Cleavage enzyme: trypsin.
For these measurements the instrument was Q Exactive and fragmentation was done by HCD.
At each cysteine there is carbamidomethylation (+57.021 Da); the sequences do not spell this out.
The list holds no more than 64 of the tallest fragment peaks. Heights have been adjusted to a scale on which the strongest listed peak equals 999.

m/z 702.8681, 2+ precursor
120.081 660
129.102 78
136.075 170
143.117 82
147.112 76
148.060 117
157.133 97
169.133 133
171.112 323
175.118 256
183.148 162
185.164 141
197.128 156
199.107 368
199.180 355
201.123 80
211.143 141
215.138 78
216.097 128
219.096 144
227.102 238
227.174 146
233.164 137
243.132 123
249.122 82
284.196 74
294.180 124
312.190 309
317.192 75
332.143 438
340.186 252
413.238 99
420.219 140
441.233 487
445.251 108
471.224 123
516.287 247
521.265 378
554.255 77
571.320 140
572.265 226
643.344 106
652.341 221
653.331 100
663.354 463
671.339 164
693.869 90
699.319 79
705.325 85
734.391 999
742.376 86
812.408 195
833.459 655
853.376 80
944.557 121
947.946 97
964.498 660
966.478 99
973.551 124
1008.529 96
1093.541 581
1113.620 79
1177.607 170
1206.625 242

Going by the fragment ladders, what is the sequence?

The precursor's neutral mass is 1403.722 Da, given m/z 702.8681 and charge 2+.

y ions in order from the C-terminus, measured from water plus a proton (19.018):
y1 175.118: +156.100 = R
y3 317.192: +142.074 = possibly A + A
y4 445.251: +128.059 = Q
y5 516.287: +71.036 = A
y6 663.354: +147.067 = F
y7 734.391: +71.037 = A
y8 833.459: +99.068 = V
y9 964.498: +131.039 = M
y10 1093.541: +129.043 = E
y11 1206.625: +113.084 = L/I
From the last y ion to the whole peptide (MH+): 198.10 = a gap that may be P + T (this step gives no order)

Starting from a proton (1.007), the b series reads from the N-terminus:
b2 199.107: +198.100 = a gap that may be P + T (this step gives no order)
b3 312.190: +113.083 = L/I
b4 441.233: +129.043 = E
b6 671.339: +230.106 = a gap that may be E + T, or M + V (this step gives no order)
b7 742.376: +71.037 = A

So far the sequence reads [gap 198.100]LEMVAFAQ[gap 142.074]R, with masses in place of the unread parts. Mass does not tell L from I, so L stands for either.

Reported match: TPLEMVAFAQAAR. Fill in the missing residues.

198.100 Da is TP, whose residues add up to 198.100.
142.074 Da is AA, whose residues add up to 142.074.
Its calculated mass is 1403.723 Da, and the precursor gives 1403.722.

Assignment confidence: 99%
Ion assignments: 120.081 = immonium F | 171.112 = a2 | 175.118 = y1 | 183.148 = internal-PL-CO | 199.107 = b2 | 211.143 = internal-PL | 215.138 = internal-LE-CO | 243.132 = internal-LE | 284.196 = a3 | 294.180 = b3-H2O | 312.190 = b3 | 317.192 = y3 | 340.186 = internal-PLE | 413.238 = a4 | 441.233 = b4 | 445.251 = y4 | 471.224 = internal-PLEM | 516.287 = y5 | 643.344 = a6 | 652.341 = y12^2 | 653.331 = b6-H2O | 663.354 = y6 | 671.339 = b6 | 734.391 = y7 | 742.376 = b7 | 833.459 = y8 | 964.498 = y9 | 1093.541 = y10 | 1206.625 = y11